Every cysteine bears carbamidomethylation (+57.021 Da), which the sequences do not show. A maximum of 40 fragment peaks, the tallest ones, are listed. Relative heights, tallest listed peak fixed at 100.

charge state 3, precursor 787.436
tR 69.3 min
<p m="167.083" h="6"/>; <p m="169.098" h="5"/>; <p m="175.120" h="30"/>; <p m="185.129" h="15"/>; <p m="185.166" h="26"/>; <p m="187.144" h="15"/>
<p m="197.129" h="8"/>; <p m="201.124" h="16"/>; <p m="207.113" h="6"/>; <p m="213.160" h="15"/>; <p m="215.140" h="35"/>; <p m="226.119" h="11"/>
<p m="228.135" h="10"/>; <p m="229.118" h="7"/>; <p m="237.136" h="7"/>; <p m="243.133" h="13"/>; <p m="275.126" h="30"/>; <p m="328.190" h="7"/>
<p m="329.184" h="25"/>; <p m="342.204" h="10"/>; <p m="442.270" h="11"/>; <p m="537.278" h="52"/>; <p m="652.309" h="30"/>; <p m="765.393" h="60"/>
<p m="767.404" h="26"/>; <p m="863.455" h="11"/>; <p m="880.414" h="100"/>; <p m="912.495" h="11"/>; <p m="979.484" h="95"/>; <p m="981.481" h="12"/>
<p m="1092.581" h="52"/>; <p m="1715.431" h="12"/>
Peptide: TLNLQAGSIITGVIVDIDYQAR (90%)
Modifications: none
Theoretical neutral mass: 2359.2747 Da
Backbone bonds with an ion: 10 of 21
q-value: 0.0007
Neutral mass: 2359.286 Da
Annotation:
- 175.120: y1
- 185.166: int. VI-CO
- 187.144: a2
- 197.129: b2-H2O
- 201.124: int. SI
- 213.160: int. VI
- 215.140: b2
- 228.135: int. LN
- 229.118: int. DI
- 328.190: int. IVD
- 329.184: b3
- 442.270: b4
- 537.278: y4
- 652.309: y5
- 765.393: y6
- 767.404: b8-H2O
- 880.414: y7
- 979.484: y8
- 1092.581: y9

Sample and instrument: Digestion: trypsin. Measured on Q Exactive.